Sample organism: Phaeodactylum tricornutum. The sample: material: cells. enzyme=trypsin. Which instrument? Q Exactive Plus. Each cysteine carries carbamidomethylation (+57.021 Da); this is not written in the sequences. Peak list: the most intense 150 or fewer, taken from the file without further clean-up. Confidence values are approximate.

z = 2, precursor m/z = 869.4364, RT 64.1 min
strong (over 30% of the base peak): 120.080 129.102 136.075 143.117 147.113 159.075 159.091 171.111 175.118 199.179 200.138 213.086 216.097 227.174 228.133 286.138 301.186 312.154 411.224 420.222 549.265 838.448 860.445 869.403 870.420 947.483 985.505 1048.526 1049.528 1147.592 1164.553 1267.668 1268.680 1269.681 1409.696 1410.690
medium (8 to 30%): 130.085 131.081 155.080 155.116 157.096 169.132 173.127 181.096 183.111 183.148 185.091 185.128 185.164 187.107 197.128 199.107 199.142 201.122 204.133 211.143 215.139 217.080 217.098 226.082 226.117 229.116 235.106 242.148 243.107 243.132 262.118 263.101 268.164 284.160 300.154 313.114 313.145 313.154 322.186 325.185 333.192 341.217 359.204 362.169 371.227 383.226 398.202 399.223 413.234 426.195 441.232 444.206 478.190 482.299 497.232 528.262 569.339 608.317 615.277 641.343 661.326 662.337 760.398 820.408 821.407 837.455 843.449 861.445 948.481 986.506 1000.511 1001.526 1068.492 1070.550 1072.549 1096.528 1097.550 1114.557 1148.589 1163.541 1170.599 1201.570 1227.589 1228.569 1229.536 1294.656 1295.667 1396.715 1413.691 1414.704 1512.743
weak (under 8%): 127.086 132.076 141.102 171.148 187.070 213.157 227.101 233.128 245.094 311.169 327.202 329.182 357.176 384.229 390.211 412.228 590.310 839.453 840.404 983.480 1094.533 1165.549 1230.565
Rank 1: SAGIDFVTSPTLESWK - 99%
Mods: none; Molecular formula: C79H120N18O26; Mass error: -2.2 ppm; Explained intensity: 36%; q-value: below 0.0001; Protein's organism: Phaeodactylum tricornutum; Measured neutral mass: 1736.858 Da
Ions assigned: [(120.080, "immonium F"), (129.102, "y1-H2O"), (130.085, "y1-NH3"), (131.081, "a2"), (147.113, "y1"), (159.075, "b2"), (159.091, "immonium W"), (216.097, "b3"), (217.098, "b3 isotope"), (242.148, "int. AGI"), (286.138, "int. GID"), (301.186, "a4"), (311.169, "b4-H2O"), (329.182, "b4"), (333.192, "y2"), (357.176, "int. AGID"), (362.169, "int. DFV"), (399.223, "int. SPTL"), (420.222, "y3"), (426.195, "b5-H2O"), (441.232, "int. PTLE"), (444.206, "b5"), (528.262, "int. PTLES"), (549.265, "y4"), (662.337, "y5"), (860.445, "y7"), (861.445, "y7 isotope"), (947.483, "y8"), (948.481, "y8 isotope"), (1048.526, "y9"), (1049.528, "y9 isotope"), (1147.592, "y10"), (1148.589, "y10 isotope"), (1294.656, "y11"), (1295.667, "y11 isotope"), (1409.696, "y12"), (1410.690, "y12 isotope")]